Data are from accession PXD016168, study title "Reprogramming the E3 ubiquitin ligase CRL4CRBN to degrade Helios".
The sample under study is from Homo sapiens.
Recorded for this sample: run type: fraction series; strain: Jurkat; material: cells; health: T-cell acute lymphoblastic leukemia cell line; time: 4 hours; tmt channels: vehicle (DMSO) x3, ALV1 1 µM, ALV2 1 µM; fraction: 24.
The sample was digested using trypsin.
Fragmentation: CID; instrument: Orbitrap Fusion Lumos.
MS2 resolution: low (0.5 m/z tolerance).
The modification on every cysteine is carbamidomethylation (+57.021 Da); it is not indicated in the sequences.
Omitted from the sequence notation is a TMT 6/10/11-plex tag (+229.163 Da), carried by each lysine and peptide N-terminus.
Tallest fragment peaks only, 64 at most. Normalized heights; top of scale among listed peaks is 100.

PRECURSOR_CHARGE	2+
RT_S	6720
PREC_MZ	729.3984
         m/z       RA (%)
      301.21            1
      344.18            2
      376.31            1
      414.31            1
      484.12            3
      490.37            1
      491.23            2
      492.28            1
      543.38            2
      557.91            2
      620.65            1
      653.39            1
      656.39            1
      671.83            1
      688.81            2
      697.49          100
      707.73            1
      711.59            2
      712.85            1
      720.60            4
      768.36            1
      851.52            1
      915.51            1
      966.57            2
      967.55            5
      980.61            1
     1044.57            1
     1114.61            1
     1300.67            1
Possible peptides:
* AIEM[Oxidation]FMNK: 70%
* AIEMFM[Oxidation]NK: 20%
Marked peaks, assuming the first:
376.31,y1
490.37,y2
543.38,b3
720.60,parent-H2O 2+